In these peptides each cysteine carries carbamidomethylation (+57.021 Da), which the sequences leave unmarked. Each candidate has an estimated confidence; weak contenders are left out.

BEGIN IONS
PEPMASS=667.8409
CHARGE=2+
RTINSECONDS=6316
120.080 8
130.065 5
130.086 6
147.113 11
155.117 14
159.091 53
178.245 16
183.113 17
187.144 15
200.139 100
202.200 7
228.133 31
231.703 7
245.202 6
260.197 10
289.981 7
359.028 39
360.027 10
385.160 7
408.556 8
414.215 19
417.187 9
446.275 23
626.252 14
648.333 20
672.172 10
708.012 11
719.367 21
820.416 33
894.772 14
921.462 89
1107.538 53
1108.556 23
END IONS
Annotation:
147.11 y1 +K
260.20 y2 +L
446.28 y3 +W
648.33 y5 +SD
719.37 y6 +A
820.42 y7 +T
921.46 y8 +T
1107.54 y9 +W
228.13 b2 +NL
414.22 b3 +W
130.09 y1-NH3
200.14 a2
159.09 immonium W
Top hit: NLWTTASDWLK
Confidence: 99%
Mods: none
Chemical formula: C62H91N15O18
Monoisotopic mass: 1333.6667 Da
Matched intensity: 66%
Bonds covered: 8 of 10
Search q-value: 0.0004
Observed mass: 1333.667 Da

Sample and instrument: Sample details: organism: Lepyronia quadrangularis; material: spermatostyles (pooled from several males); extract: SDS-PAGE gel slice, in-gel tryptic digest; fraction: gel slice 1. Protease used: trypsin. Instrument for these spectra: Orbitrap Fusion Lumos.